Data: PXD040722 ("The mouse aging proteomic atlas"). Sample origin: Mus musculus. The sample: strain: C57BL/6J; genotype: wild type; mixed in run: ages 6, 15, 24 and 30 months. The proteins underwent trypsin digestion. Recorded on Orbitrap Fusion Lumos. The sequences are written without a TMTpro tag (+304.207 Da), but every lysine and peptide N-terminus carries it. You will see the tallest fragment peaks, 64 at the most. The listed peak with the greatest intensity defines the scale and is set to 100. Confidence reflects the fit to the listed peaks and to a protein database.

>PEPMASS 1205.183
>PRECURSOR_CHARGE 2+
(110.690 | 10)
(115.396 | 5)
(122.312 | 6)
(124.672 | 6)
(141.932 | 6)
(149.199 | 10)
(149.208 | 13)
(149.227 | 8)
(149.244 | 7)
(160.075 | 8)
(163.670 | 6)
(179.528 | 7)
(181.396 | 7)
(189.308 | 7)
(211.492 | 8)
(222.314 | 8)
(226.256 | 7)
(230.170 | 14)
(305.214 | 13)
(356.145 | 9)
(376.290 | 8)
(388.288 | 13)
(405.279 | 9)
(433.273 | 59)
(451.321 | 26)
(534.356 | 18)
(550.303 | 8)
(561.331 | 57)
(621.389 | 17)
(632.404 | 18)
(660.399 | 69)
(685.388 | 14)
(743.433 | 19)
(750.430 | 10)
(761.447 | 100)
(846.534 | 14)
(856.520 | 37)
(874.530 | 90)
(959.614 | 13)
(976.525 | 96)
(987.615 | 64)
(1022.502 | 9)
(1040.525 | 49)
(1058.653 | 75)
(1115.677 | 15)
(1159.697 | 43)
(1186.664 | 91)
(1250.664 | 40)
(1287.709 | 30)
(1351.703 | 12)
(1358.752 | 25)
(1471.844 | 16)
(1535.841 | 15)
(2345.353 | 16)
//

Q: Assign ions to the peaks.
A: 761.447 is b4; 976.525 is y6-CH4SO; 1186.664 is y8-CH4SO; 874.530 is b5; 1058.653 is b7; 660.399 is b3; 987.615 is b6; 433.273 is b1; 561.331 is b2; 1040.525 is y6; 1159.697 is b8; 1250.664 is y8; 856.520 is b5-H2O; 1287.709 is y9-CH4SO; 451.321 is y1; 1358.752 is y10-CH4SO; 743.433 is b4-H2O; 632.404 is a3; 534.356 is y2-CH4SO; 621.389 is y3-CH4SO; 1535.841 is y11; 846.534 is a5; 685.388 is y3; 305.214 is cleaved tag; 959.614 is a6; 1351.703 is y9; 750.430 is y4-CH4SO; 356.145 is int. PEE; 405.279 is a1

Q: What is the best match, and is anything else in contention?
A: QQVTILATPLPEESM(ox)K - very strong